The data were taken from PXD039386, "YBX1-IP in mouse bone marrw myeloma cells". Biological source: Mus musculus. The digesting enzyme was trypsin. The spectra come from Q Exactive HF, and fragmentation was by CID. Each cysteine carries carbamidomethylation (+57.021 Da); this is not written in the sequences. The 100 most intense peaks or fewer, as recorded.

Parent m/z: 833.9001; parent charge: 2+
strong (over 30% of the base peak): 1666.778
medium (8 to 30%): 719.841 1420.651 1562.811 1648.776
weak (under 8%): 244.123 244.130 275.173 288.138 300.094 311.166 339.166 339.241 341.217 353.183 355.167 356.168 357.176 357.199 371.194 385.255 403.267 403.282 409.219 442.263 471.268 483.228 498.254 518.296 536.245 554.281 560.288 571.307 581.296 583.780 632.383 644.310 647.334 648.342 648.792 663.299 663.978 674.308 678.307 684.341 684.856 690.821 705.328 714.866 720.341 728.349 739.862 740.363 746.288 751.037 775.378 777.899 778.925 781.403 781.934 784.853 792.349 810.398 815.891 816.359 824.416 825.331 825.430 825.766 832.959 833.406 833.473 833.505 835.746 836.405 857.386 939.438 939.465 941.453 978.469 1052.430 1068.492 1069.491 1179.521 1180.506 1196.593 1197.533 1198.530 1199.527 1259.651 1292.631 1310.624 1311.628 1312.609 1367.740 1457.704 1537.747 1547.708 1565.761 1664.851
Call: EVQLEEEYEDKQK
Confidence: 99%
PTMs: none; Monoisotopic mass: 1665.7734 Da; Intensity explained: 58%; Bond coverage: 11 of 12; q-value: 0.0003; Organism: Mus musculus; Neutral mass: 1665.786 Da; Termini: one end was not made by the enzyme; Residues the ladder does not order: Q12-K13
Marked peaks:
y2 +QK 275.173
y3 +K 403.267
y4 +D 518.296
y5 +E 647.334
y6 +Y 810.398
y7 +E 939.438
y8 +E 1068.492
y9 +E 1197.533
y10 +L 1310.624
y11++ +Q 719.841
y12 +V 1537.747
b3 +EVQ 357.176
b6 +LEE 728.349
b7 +E 857.386
y3-H2O 385.255
y9-H2O 1179.521
y9-NH3 1180.506
y11-H2O 1420.651
b3-H2O 339.166
b5-H2O 581.296
precursor 1666.778
QLE-H2O internal 353.183
QLE internal 371.194
y11++ M+1 720.341
y8 M+1 1069.491
y9 M+1 1198.530
y10 M+1 1311.628